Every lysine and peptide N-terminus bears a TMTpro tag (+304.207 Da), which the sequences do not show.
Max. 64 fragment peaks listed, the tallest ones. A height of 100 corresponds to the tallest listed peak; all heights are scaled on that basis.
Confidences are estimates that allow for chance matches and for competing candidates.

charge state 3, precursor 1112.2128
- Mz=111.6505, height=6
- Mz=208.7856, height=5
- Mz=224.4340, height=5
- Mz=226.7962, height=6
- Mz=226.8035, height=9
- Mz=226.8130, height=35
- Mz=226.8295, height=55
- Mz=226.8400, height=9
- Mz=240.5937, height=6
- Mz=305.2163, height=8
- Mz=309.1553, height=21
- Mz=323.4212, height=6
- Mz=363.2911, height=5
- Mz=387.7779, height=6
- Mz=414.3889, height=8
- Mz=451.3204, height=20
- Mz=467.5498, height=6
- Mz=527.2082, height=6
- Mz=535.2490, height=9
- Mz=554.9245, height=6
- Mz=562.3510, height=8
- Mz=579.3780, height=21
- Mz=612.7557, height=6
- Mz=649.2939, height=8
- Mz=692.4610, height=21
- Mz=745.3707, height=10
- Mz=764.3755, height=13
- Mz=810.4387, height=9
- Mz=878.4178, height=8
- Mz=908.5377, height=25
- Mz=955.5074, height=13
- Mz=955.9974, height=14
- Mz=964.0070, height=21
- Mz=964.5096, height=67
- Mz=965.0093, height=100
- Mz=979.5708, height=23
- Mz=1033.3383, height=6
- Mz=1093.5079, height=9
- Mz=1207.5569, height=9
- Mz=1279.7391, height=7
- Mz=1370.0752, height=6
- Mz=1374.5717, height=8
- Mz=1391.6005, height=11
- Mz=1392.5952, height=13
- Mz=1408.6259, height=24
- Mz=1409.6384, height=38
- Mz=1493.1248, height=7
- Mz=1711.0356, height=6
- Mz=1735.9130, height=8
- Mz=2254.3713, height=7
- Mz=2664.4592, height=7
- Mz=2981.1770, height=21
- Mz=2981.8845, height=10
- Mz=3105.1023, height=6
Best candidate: SEENNSQNSNPPNPENGEIASEIQK (90%)
Calculated monoisotopic mass: 3333.6206 Da
Precursor error: -1.2 ppm
Matched intensity: 39%
Organism: Bdellovibrio bacteriovorus
Measured neutral mass: 3333.617 Da
Order not shown by the fragments: S1-N4, S6-Q7, S9-N10, P11-I19, S21-E22
Assignments:
451.32 → y1
579.38 → y2
692.46 → y3
908.54 → y5
979.57 → y6
964.01 → y15^2+
764.38 → b4
878.42 → b5
1093.51 → b7
1207.56 → b8
1408.63 → b10
562.35 → y2-NH3
1391.60 → b10-NH3
309.16 → int(NPP)
527.21 → int(PENGE)
535.25 → int(PPNPE)
649.29 → int(PPNPEN)
305.22 → tag ion
1392.60 → b10-NH3 M+1
1409.64 → b10 M+1

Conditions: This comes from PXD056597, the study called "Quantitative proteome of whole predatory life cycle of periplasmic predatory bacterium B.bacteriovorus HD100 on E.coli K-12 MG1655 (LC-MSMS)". The sample was obtained from Bdellovibrio bacteriovorus HD100. Conditions of this sample: strain: HD100 and K-12 MG1655; material: cell pellet; genotype: wild type; medium: Ca/HEPES buffer. enzyme=trypsin. Analysis was carried out on Orbitrap Fusion Lumos.